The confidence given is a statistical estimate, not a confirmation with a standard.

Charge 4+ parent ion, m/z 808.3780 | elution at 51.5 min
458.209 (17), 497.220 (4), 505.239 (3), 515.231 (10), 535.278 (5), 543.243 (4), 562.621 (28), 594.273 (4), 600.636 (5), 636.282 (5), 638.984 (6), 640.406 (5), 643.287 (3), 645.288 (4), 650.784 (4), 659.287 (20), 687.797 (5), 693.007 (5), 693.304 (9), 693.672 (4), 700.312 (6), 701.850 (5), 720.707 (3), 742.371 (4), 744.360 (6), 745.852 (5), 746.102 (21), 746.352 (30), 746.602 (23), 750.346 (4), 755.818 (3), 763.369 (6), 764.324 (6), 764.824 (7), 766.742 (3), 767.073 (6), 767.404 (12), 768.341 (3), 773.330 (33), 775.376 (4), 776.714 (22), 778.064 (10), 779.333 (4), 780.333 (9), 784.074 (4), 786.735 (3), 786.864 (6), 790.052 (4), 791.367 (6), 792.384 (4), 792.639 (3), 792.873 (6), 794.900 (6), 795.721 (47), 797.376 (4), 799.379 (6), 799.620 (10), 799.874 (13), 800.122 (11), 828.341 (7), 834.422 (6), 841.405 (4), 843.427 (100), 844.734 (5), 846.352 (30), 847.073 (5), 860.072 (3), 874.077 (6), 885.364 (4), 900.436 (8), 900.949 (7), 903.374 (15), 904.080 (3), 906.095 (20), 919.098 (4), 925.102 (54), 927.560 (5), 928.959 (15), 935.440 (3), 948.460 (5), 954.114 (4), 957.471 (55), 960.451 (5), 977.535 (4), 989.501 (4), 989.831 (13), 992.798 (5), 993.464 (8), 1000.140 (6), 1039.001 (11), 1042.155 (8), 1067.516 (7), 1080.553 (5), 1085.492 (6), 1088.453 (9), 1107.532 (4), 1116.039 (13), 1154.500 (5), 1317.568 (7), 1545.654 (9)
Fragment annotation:
y(4) 505.239
y(5) 636.282
y(6) 693.304
y(7) 780.333
y(13)++ 701.850
y(15)++ 794.900
y(16)++ 843.427
y(16)+++ 562.621
y(17)+++ 600.636
y(18)++ 928.959
y(19)++ 957.471
y(20)++ 1039.001
y(20)+++ 693.007
y(21)++ 1067.516
y(22)++ 1116.039
y(22)+++ 744.360
y(23)+++ 776.714
y(24)+++ 795.721
y(25)+++ 844.734
y(27)+++ 906.095
y(28)+++ 925.102
y(30)+++ 1000.140
b(4) 458.209
b(5) 515.231
b(8) 846.352
b(9) 903.374
b(12) 1154.500
b(13) 1317.568
b(16) 1545.654
y(16)-H2O++ 834.422
y(19)-H2O++ 948.460
y(22)-NH3++ 1107.532
b(5)-H2O 497.220
b(6)-H2O 594.273
b(8)-H2O 828.341
b(9)-H2O 885.364
prec-CH4SO++++ 792.384
prec-CH4SO++++ isotope 792.639
Suggested sequence: MTPQGPSM[Oxidation]GPPGYGGNPSVRPGLAQSGMDQSR
Assignment confidence: very high
Mods: oxidation on M8
Elemental formula: C133H212N42O46S3
Theoretical neutral mass: 3229.4703 Da
Backbone bonds with an ion: 19 of 31
Protein match: SWI/SNF-related matrix-associated actin-dependent regulator of chromatin subfamily D member 1 (Smarcd1, Q61466)
Residues: 69-100
Species: Mus musculus
Precursor neutral mass: 3229.483 Da
Order not shown by the fragments: M1-T2, P3-Q4, P6-S7, S18-V19, R20-Q25, D29-R32

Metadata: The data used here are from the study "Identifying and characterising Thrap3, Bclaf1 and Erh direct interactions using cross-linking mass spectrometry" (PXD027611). Sample: Mus musculus. Sample details: strain: mouse embryonic stem cells; material: nuclear extract; treatment: DSSO cross-linking; extract: anti-ARID1A immunoprecipitation, high-pH reversed-phase fractionated. Proteolytic enzyme: trypsin. Instrument: Orbitrap Fusion Lumos, CID.